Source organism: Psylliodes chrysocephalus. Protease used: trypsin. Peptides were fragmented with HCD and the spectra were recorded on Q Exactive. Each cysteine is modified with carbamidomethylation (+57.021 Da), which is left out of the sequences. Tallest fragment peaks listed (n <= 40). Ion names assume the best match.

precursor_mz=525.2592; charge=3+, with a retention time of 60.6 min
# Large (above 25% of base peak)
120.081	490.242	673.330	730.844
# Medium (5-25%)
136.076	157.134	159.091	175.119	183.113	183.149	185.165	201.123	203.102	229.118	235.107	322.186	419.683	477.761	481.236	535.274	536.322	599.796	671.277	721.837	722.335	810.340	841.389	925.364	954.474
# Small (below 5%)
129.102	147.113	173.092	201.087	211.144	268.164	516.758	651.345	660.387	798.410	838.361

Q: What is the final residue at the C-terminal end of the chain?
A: R = arginine.

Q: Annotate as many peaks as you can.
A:
mz,ion
120.08,immonium F
175.12,y1
201.12,a2
229.12,b2
322.19,y2
477.76,y7^2
535.27,y8^2
536.32,y4
599.80,y9^2
651.35,y5
673.33,y10^2
721.84,y11-H2O^2
722.34,y11-NH3^2
730.84,y11^2
798.41,y6

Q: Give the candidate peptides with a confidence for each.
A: IDFEDRFDLTFR [near certain, 99%]

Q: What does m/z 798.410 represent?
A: The ion y6 accounts for m/z 798.410: the last 6 residues (FDLTFR), charge 1+.

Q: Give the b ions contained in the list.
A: b2.

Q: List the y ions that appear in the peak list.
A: y1, y2, y4, y5, y6, y7, y8, y9, y10 and y11.

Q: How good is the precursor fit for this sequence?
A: The theoretical m/z is 525.2597, which gives an error of -0.9 ppm.